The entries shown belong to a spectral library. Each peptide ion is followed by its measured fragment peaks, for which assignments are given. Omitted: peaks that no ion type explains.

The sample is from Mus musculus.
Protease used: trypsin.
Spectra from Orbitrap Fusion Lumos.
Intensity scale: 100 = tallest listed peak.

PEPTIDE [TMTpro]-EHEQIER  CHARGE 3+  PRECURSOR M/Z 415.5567
110.071 100 imm H
112.087 4 imm R-NH3
158.092 9 y1-NH3
175.119 46 y1
239.113 4 int(HE-CO)
240.097 8 int(EQ-H2O)
249.098 7 int(HE-H2O)
258.108 7 int(EQ)
267.108 8 int(HE)
287.134 7 y2-NH3
304.161 10 y2
305.214 20 whole tag
400.218 3 y3-NH3
406.261 22 a1
417.245 12 y3
434.256 71 b1
527.292 4 y4-H2O
543.320 13 a2
545.303 15 y4
571.315 20 b2
656.334 6 y5-H2O
672.364 3 a3
674.344 26 y5
700.357 7 b3
811.403 13 y6
Probability: 99%

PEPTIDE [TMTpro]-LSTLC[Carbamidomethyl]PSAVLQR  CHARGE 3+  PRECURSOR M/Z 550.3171
157.097 3 int(PS-CO)
167.081 2 int(PS-H2O)
175.119 11 y1
185.092 3 int(PS)
238.118 4 int(PSA-H2O)
242.150 2 int(LQ)
256.129 7 int(PSA)
286.151 4 y2-NH3
303.178 3 y2
305.214 26 whole tag
355.198 6 int(PSAV)
382.209 2 y10+++
390.303 5 a1
399.235 4 y3-NH3
416.261 7 y3
418.298 19 b1
468.281 3 int(PSAVL)
487.320 8 b2-H2O
505.330 17 b2
515.330 9 y4
578.383 7 a3
586.367 17 y5
588.367 33 b3-H2O
606.378 56 b3
655.388 2 y6-H2O
673.399 29 y6
691.467 10 a4
701.451 9 b4-H2O
719.462 29 b4
752.441 6 y7-H2O
753.426 4 y7-NH3
770.451 100 y7
851.497 4 a5
879.492 5 b5
912.472 3 y8-H2O
930.481 12 y8
Probability: 99%

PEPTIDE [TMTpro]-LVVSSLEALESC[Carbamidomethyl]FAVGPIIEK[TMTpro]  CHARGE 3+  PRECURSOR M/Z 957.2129
120.080 12 imm F
155.081 9 int(GP)
157.133 5 int(AL-CO)
183.149 11 int(PI-CO)
185.128 6 int(AL)
211.143 7 int(PI)
243.133 15 int(LE)
248.069 7 int(SC[Carbamidomethyl])
268.165 9 int(GPI)
305.214 14 whole tag
314.170 5 int(LEA)
330.165 4 int(SLE)
379.143 7 int(C[Carbamidomethyl]FA)
418.298 23 b1
451.319 45 y1
517.366 38 b2
562.350 6 y2-H2O
580.361 35 y2
616.434 38 b3
685.456 7 b4-H2O
693.445 31 y3
703.465 18 b4
772.487 52 b5-H2O
790.497 42 b5
885.571 63 b6-H2O
903.581 78 b6
960.602 46 y6
1032.623 100 b7
1059.670 11 y7
1103.661 89 b8
1216.745 22 b9
1345.783 7 b10
Probability: 98%

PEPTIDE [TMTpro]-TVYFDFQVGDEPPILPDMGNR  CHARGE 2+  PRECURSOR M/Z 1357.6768
120.080 4 imm F
136.075 5 imm Y
175.118 17 y1
183.149 6 int(PI-CO)
211.143 3 int(PI)
213.086 7 int(PD)
227.102 3 int(EP)
272.135 8 y2-NH3
305.214 11 whole tag
308.196 9 int(PPI)
344.126 4 int(PDM)
346.182 4 y3
378.266 9 a1
406.261 44 b1
421.280 10 int(PPIL)
460.196 10 y4-NH3
477.223 100 y4
477.335 9 a2
487.318 6 b2-H2O
505.329 26 b2
633.359 4 int(PPILPD)
640.398 7 a3
668.393 21 b3
672.275 12 y6-NH3
689.302 24 y6
787.466 6 a4
802.385 7 y7
815.459 7 b4
930.486 36 b5
1012.519 11 y9
1077.553 9 b6
1092.552 11 y10-NH3
1109.574 85 y10
1205.613 9 b7
1220.607 12 y11-H2O
1238.616 28 y11
1410.668 8 y13
1784.859 8 y16
Probability: 99%